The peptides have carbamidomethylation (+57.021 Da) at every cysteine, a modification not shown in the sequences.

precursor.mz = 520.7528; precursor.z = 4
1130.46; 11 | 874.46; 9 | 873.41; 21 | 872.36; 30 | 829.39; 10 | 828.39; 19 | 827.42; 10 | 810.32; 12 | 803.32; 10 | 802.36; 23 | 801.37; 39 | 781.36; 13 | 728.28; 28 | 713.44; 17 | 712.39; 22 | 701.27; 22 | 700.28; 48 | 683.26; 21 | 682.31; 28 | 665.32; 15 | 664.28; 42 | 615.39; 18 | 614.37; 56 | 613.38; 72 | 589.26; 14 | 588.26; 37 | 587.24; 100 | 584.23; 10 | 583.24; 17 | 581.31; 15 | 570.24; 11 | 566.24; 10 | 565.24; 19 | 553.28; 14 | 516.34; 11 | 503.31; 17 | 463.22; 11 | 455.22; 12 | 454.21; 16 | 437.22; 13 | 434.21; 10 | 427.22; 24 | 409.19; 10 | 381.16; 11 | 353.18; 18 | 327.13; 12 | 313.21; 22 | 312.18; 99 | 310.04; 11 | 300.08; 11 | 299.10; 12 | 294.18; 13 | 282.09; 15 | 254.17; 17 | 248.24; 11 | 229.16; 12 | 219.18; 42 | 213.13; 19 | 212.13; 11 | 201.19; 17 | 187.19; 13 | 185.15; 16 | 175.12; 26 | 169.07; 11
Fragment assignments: b2-H2O (169.07), y1 (175.12), b2 (187.19), y2-H2O or y4++ (294.18), y2 (312.18), y3-H2O (409.19), y3 (427.22), prec-H2O++++ (516.34), y4-NH3 (570.24), y4 (587.24), y4 iso1 (588.26), y5 (700.28), y5 iso1 (701.27), y6 (801.37), y6 iso1 (802.36), b15++ (827.42), y7 (872.36), y7 iso1 (873.41)
Assignment: EGIVESTHQVQATICDHR (secure)
Formula: C85H138N28O31S
Monoisotopic mass: 2078.9804 Da
Mass error: +0.8 ppm
Share of listed intensity explained: 40%
Cleavages seen: 8 of 17
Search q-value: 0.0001
From protein: Asparaginase (Tery_4641, Q10VW2)
Precursor neutral mass: 2078.982 Da
Residues whose order the peaks leave open: E1-G2, I3-Q11

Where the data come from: The sample comes from Trichodesmium erythraeum IMS101. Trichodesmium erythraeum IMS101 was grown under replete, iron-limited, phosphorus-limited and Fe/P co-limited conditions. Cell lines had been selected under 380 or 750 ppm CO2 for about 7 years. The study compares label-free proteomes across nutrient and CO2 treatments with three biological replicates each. The sample: strain: IMS101. The protease here was trypsin. These spectra were measured on Orbitrap Fusion. Fragment m/z values are accurate only to about 0.5.